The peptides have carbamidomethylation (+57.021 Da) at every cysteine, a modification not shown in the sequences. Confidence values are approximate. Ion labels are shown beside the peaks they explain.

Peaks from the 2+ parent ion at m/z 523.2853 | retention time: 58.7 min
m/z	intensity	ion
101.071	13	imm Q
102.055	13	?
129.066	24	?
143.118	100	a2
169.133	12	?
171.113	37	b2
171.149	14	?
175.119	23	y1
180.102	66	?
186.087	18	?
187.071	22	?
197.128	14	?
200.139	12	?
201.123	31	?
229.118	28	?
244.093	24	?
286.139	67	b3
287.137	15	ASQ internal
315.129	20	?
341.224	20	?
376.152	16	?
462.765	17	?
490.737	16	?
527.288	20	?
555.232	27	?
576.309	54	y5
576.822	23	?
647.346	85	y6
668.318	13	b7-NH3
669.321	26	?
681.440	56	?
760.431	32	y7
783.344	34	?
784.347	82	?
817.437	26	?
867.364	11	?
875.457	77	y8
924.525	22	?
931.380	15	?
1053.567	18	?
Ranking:
* GIDLASQSVR, 99%
Elemental formula: C43H76N14O16
Error: -0.3 ppm
Residues whose order the peaks leave open: G1-I2, S6-V9

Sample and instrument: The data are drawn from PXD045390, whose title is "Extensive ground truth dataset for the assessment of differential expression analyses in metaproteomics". Protease: trypsin. Note that the data were acquired on Orbitrap Exploris 480 with HCD fragmentation.